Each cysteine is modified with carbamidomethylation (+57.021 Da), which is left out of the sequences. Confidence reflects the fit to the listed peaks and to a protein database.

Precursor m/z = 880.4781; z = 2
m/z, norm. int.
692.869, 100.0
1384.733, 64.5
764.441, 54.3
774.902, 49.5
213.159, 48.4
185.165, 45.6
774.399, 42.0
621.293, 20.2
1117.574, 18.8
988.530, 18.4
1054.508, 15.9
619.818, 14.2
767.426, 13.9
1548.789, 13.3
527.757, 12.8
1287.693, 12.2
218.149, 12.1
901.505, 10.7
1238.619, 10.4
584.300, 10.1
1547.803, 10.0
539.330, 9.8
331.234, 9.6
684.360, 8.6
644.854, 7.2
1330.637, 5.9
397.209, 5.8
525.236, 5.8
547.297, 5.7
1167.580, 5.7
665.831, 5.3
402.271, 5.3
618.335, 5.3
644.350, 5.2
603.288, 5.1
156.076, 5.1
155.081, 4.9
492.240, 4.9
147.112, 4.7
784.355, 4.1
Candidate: VIYPGLESHPQHALAK (secure)
Mods: none
Formula: C81H126N22O22
Calculated monoisotopic mass: 1758.9417 Da
Precursor error: -0.0 ppm
Share of listed intensity explained: 79%
Backbone bonds with an ion: 12 of 15
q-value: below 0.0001
Precursor neutral mass: 1758.942 Da
Marked peaks: 147.112 y1, 218.149 y2, 331.234 y3, 402.271 y4, 539.330 y5, 764.441 y7, 901.505 y8, 988.530 y9, 1117.574 y10, 1287.693 y12, 644.350 y12(2+), 1384.733 y13, 692.869 y13(2+), 1547.803 y14, 774.399 y14(2+), 213.159 b2, 684.360 y13-NH3(2+), 185.165 a2, 155.081 internal PG, 397.209 internal PGLE, 547.297 internal PQHAL, 618.335 internal PQHALA, 644.854 y12(2+) 13C, 774.902 y14(2+) 13C

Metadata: The sample: organism: Bdellovibrio bacteriovorus; material: cells; extract: whole cell extract; method: Q Exactive, HCD, 120 min gradient. Protein digestion was performed with trypsin. The data were collected using HCD fragmentation.